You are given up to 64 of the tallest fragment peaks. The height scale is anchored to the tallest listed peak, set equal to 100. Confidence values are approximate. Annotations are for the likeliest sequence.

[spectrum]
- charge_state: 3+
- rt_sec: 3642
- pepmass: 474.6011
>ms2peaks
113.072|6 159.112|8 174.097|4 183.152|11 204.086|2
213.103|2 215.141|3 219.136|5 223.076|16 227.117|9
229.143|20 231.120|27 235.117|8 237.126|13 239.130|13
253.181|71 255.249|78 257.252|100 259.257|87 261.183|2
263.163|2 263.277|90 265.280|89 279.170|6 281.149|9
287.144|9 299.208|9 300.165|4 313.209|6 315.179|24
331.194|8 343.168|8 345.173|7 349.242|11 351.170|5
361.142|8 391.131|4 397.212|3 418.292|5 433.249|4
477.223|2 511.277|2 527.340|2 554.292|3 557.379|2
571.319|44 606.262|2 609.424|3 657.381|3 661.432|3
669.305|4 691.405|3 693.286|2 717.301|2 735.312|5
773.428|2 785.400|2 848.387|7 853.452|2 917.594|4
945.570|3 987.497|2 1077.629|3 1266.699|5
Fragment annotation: y4 = 477.223; y5 +E = 606.262; y6 +E = 735.312; y7 +I = 848.387; b1 +[+304.2071]-L = 418.292; b5 = 945.570; y3-NH3 = 300.165; y6-H2O = 717.301; b2-NH3 = 557.379
Proposed peptide: [+304.2071]-LRIEEC[+57.0215]AAR
Est. probability: 90%
Modified residues: a TMTpro tag on the N-terminus and carbamidomethylation on C6
Precursor error: +2.4 ppm
Share of listed intensity explained: 4%
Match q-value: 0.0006
Precursor neutral mass: 1420.781 Da

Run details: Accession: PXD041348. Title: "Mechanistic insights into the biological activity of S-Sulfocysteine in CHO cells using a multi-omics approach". Taxon: Cricetulus griseus. Experimental condition: run type: fraction series; strain: CHO-K1 GS; material: cells; extract: tryptic peptides, high pH reversed-phase fraction; fraction: fraction 2. Proteins were subjected to digestion with trypsin. Instrument used: timsTOF Pro.